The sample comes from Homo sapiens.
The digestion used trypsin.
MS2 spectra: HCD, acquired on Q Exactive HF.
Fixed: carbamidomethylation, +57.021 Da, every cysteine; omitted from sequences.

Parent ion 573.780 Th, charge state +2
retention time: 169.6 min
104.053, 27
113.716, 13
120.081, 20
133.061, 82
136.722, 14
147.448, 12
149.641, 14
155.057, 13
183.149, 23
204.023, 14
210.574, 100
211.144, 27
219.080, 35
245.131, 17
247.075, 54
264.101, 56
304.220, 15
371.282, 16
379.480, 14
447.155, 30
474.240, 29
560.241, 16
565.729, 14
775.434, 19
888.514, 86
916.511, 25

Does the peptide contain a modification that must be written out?
Modifications to report: none.

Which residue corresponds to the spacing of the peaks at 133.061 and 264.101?
Gap 131.040: methionine (M), residue mass 131.040.

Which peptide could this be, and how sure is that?
DMEALLPLMN - 99%

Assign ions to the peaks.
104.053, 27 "M immonium"
113.716, 13 "?"
120.081, 20 "?"
133.061, 82 "y1"
136.722, 14 "?"
147.448, 12 "?"
149.641, 14 "?"
155.057, 13 "?"
183.149, 23 "int(LP-CO)"
204.023, 14 "?"
210.574, 100 "?"
211.144, 27 "int(LP)"
219.080, 35 "a2"
245.131, 17 "int(LM)"
247.075, 54 "b2"
264.101, 56 "y2"
304.220, 15 "?"
371.282, 16 "?"
379.480, 14 "?"
447.155, 30 "b4"
474.240, 29 "y4"
560.241, 16 "b5"
565.729, 14 "?"
775.434, 19 "?"
888.514, 86 "?"
916.511, 25 "?"

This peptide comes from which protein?
PAT complex subunit CCDC47 (CCDC47, Q96A33), residues 375 to 384.